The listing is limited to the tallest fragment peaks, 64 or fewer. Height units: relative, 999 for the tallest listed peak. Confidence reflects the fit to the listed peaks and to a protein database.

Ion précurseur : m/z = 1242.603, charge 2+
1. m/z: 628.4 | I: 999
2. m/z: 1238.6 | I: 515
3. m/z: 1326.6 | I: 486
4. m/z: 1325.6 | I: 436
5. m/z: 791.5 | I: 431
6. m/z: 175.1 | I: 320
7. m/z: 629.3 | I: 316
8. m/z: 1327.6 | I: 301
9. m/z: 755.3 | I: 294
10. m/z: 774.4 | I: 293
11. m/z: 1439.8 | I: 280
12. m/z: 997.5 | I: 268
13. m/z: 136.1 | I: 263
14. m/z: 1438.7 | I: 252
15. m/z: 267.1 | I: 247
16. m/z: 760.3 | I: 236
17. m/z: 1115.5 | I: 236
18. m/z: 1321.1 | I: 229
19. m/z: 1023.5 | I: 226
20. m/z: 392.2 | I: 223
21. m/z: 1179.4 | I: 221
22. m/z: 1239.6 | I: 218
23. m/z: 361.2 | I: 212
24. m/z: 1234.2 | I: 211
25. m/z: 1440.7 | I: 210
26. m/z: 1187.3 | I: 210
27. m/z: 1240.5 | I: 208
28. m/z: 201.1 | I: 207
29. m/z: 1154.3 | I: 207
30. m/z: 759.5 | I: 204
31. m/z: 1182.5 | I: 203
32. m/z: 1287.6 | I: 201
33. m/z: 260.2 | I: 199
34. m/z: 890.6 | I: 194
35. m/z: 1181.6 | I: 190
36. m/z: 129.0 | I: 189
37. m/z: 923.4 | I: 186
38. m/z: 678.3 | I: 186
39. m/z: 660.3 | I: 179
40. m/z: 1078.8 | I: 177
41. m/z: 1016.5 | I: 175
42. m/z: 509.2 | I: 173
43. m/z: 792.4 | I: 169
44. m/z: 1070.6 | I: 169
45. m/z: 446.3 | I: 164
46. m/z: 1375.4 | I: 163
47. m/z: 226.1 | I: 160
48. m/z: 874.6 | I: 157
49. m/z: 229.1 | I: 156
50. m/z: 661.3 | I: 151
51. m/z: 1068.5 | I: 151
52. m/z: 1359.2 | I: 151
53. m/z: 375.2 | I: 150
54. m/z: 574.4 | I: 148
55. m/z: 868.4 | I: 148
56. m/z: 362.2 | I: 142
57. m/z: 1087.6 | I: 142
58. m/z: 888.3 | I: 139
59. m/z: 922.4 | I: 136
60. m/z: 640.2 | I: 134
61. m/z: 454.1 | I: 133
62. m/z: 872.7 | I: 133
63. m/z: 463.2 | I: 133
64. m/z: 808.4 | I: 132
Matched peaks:
* 260.2 = y2 +LK
* 375.2 = y3 +D
* 446.3 = y4 +A
* 574.4 = y5 +Q
* 774.4 = y7 +SL
* 1016.5 = y9 +NQ
* 1087.6 = y10 +A
* 1287.6 = y12 +EA
* 267.1 = b2 +HE
* 509.2 = b4 +LE
* 640.2 = b5 +M
* 755.3 = b6 +D
* 868.4 = b7 +L
* 997.5 = b8 +E
* 1326.6 = b11 +SLE
* 129.0 = y1-H2O
* 1070.6 = y10-NH3
* 1327.6 = b11+i
Matches:
* HELEMDLESLEAANQSLQADLK, very high, 99%
Formula: C104H170N28O40S
Theoretical neutral mass: 2483.1850 Da
Backbone bonds with an ion: 15 of 21
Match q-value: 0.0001
Source protein: Unconventional myosin-XVIIIa (Myo18a, Q9JMH9)
Residues: 1898-1919
Protein's organism: Mus musculus
Neutral mass: 2483.191 Da
Stretches of unproven order: H1-E2, L3-E4, S9-L10, N14-Q15, S16-L17, L21-K22

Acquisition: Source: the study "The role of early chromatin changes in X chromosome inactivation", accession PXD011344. The sample comes from Mus musculus. Protease used: trypsin. Run on Orbitrap Fusion, fragmented with HCD. The fragment scans are low resolution (about ±0.5 m/z).